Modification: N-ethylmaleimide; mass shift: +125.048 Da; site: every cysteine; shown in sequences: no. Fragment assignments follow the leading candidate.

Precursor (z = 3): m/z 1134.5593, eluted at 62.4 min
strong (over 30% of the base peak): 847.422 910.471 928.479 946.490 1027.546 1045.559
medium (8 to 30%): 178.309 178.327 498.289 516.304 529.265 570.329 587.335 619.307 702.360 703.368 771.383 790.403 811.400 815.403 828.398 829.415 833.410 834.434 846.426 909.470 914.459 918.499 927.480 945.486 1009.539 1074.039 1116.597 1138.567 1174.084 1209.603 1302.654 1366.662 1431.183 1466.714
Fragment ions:
834.434 y8
1074.039 y21^2
1138.567 y22^2 +E
1174.084 y23^2 +A
1209.603 y24^2 +A
1366.662 y27^2 +QDA
1431.183 y28^2 +E
1466.714 y29^2 +A
619.307 y6-17
945.486 y9-17
Ranked matches:
#1 LLDQAEQDAAAEADLTNGDSALVQKPTATSTTR (probable, 90%)
Mods: none; Error: -1.0 ppm; Intensity explained: 17%; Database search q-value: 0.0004; Source protein: Coatomer subunit beta (FGENESH: predicted gene_17.7, A0A0K3CQN5); Location: 498-530; Taxon: Rhodotorula toruloides; Observed mass: 3400.656 Da

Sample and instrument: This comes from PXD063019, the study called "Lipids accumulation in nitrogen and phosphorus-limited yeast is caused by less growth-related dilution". Species listed for the study: Yarrowia lipolytica and Rhodotorula toruloides. Sample details: strain: IFO0880; material: cells; method: label-free data-dependent acquisition, Orbitrap Fusion Lumos. Cleaved with trypsin. Precursor fragmentation: HCD.